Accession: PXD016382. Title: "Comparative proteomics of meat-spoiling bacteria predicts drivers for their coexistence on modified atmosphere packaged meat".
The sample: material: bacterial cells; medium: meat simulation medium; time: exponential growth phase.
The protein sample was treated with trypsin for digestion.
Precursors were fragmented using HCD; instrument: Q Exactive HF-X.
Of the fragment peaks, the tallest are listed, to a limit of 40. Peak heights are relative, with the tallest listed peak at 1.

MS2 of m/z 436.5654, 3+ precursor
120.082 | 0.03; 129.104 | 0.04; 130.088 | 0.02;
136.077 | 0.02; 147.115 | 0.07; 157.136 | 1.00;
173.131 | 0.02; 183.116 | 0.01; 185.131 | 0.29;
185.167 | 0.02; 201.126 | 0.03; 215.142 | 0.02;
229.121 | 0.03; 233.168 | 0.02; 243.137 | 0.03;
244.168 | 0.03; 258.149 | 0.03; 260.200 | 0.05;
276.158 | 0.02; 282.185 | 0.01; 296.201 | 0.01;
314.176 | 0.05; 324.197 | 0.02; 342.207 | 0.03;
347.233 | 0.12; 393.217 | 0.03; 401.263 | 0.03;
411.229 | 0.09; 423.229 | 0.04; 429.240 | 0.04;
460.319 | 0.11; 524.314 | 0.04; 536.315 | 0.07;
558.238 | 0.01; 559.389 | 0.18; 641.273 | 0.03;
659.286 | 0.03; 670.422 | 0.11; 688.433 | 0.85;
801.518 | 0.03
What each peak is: 147.115 (y1 +K); 276.158 (y2 +E); 423.229 (y3 +F); 536.315 (y4 +L); 558.238 (b5); 659.286 (b6 +T); 129.104 (y1-H2O); 130.088 (y1-NH3); 258.149 (y2-H2O); 641.273 (b6-H2O); 120.082 (immonium F)
Ranking:
#1 ASHFDTILFEK, 0.90
Chemical formula: C61H90N14O18; Precursor error: +14.2 ppm; Cleavages seen: 6 of 10; Taxon: Carnobacterium maltaromaticum; Observed mass: 1306.674 Da; Residues the ladder does not order: A1-D5